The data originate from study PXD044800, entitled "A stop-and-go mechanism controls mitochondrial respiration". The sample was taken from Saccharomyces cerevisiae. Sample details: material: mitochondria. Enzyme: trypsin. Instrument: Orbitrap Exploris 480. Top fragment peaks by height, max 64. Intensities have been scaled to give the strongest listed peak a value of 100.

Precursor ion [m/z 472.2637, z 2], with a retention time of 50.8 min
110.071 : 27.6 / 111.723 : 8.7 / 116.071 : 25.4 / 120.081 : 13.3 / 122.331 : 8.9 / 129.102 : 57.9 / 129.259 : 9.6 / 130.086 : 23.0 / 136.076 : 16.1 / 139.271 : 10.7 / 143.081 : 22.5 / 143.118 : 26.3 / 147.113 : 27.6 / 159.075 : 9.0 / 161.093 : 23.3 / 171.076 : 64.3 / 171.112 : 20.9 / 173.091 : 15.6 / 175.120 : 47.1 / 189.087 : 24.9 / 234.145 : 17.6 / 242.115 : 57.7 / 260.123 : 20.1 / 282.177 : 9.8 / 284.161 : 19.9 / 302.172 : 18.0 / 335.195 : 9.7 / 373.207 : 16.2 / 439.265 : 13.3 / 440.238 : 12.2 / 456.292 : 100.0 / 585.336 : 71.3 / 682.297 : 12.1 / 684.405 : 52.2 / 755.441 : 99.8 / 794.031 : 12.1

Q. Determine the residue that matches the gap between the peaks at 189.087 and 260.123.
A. Observed difference: 71.036. Matching residue: alanine (A). Residue mass: 71.037.

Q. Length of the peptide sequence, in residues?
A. Residue count: 9.

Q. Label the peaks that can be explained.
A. 143.118 int AV-CO, 161.093 a2, 171.076 b2-H2O, 171.112 int AV, 173.091 int TA, 175.120 y1, 189.087 b2, 242.115 b3-H2O, 260.123 b3, 439.265 y4-NH3, 456.292 y4, 585.336 y5, 684.405 y6, 755.441 y7

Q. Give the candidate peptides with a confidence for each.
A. STAVEPLAR - secure